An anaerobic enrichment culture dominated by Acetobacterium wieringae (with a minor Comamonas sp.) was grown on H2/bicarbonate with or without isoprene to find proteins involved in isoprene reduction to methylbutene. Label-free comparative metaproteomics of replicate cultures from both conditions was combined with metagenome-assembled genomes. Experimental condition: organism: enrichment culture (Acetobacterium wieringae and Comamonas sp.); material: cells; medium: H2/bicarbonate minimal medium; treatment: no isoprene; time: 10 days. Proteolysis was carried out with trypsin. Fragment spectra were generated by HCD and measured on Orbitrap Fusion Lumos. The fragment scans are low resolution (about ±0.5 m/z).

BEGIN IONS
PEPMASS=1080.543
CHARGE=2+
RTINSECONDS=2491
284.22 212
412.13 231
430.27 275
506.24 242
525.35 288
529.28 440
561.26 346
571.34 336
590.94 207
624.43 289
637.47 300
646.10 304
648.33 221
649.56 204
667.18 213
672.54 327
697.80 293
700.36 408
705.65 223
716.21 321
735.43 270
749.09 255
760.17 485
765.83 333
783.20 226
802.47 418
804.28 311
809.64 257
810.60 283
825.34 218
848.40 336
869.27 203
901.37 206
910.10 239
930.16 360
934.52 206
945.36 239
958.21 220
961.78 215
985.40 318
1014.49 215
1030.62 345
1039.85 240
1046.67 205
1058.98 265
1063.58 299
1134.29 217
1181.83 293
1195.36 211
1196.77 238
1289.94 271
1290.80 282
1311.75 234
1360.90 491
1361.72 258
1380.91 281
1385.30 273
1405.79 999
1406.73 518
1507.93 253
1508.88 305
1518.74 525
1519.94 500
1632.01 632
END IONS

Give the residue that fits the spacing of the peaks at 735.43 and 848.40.
Measured gap 112.97 versus residue mass 113.08: a match to leucine or isoleucine (L/I).

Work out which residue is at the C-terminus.
K = lysine.

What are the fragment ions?
648.33	y6
735.43	y7
848.40	y8
985.40	y9
1405.79	y13
1518.74	y14
760.17	y14++
1632.01	y15
930.16	y18++
430.27	b5
529.28	b6
1046.67	b11
958.21	b19++
284.22	b3-H2O
412.13	b5-H2O
624.43	b7-H2O
1406.73	y13 isotope

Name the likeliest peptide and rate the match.
DSVGAVILGAYEHISEGDTVK [99%]

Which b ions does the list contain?
b5, b6, b11 and b19.

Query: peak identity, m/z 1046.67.
The annotation at m/z 1046.67 is b11, which stands for the first 11 residues (DSVGAVILGAY), charge 1+.

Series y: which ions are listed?
y6, y7, y8, y9, y13, y14, y15 and y18.